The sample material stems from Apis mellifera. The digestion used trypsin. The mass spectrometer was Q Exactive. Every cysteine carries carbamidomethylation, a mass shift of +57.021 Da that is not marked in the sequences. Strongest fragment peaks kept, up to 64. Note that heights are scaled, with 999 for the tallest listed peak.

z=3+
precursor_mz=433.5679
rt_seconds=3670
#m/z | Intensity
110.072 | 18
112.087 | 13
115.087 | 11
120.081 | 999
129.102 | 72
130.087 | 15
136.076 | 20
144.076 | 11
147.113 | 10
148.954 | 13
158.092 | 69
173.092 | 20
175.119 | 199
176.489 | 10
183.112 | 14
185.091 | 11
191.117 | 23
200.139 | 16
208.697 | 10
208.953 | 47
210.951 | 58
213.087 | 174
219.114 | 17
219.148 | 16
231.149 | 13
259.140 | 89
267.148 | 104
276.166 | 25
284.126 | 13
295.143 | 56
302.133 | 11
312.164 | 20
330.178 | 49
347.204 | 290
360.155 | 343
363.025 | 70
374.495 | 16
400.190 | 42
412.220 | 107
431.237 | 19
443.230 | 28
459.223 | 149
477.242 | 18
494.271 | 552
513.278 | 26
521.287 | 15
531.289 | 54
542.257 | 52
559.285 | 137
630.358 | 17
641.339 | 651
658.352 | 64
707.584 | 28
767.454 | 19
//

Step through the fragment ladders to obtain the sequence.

The precursor, m/z 433.5679 with charge state 3+, has neutral mass 1297.682 Da.

y ions read from the C-terminal end; the starting point is water plus a proton (19.018):
y1 175.119: +156.101 = R
y2 276.166: +101.047 = T
y3 347.204: +71.038 = A
y4 494.271: +147.067 = F
y5 641.339: +147.068 = F
Gap from the last y ion to MH+: 657.35 = residues left unassigned

b ions in order from the N-terminus, measured from a proton (1.007):
b2 200.139: +199.132 = a gap that could be A + K
b4 412.220: +212.081 = a gap that could be D + P
b5 559.285: +147.065 = F
b6 658.352: +99.067 = V

From these steps alone: {199.132}{212.081}FVFFATR.

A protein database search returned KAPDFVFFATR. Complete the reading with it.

KA accounts for the 199.132 gap (calc. 199.132).
PD accounts for the 212.081 gap (calc. 212.080).
The whole peptide comes to 1297.682 Da, against 1297.682 measured.

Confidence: 99%
Assignments:
112.09,Imm-R-NH3
120.08,Imm-F
158.09,y1-NH3
173.09,internal AT
175.12,y1
183.11,b2-NH3
185.09,internal PD-CO
191.12,internal FA-CO
200.14,b2
213.09,internal PD
219.11,internal FA
259.14,y2-NH3
267.15,internal FF-CO
276.17,y2
284.13,internal APD
295.14,internal FF
330.18,y3-NH3
347.20,y3
360.16,internal PDF
412.22,b4
459.22,internal PDFV
477.24,y4-NH3
494.27,y4
531.29,a5
542.26,b5-NH3
559.29,b5
630.36,a6
641.34,y5
658.35,b6